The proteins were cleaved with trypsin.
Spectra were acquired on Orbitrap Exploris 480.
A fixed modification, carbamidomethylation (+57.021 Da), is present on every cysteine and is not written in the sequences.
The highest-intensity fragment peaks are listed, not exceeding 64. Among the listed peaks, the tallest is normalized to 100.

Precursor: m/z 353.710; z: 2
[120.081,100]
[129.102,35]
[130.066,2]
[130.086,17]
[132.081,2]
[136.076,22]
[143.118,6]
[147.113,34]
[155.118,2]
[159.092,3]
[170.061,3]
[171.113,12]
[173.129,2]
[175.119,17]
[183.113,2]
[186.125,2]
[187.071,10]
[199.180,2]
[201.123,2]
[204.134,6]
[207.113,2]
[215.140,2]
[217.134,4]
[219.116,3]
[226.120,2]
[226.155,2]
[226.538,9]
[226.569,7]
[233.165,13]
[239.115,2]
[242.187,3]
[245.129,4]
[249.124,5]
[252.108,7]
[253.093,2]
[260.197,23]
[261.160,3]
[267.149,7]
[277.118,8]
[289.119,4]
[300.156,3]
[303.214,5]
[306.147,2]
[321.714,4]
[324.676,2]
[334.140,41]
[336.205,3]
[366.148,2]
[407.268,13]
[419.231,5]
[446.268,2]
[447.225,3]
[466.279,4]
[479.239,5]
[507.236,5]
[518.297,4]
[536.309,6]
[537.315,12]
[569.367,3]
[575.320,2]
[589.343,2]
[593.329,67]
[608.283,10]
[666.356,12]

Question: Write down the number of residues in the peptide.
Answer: It has 7 residues.

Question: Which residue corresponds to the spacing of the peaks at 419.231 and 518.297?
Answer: Gap: 99.066 | Match: valine (V) | Residue mass: 99.068

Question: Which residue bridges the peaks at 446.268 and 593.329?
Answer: Taking the difference yields 147.061, in agreement with phenylalanine (F), residue mass 147.068.

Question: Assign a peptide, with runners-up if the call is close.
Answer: {"IFTGVAV": "fairly high, 95%"}

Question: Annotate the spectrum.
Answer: {"immonium F": 120.081, "y2-18": 171.113, "a2": 233.165, "b2": 261.160, "int FTG": 306.147, "b4": 419.231, "y5": 446.268, "b5": 518.297, "y6-18": 575.320, "b6": 589.343, "y6": 593.329}

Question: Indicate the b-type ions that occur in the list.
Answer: b2, b4, b5 and b6.

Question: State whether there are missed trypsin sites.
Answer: Zero missed sites.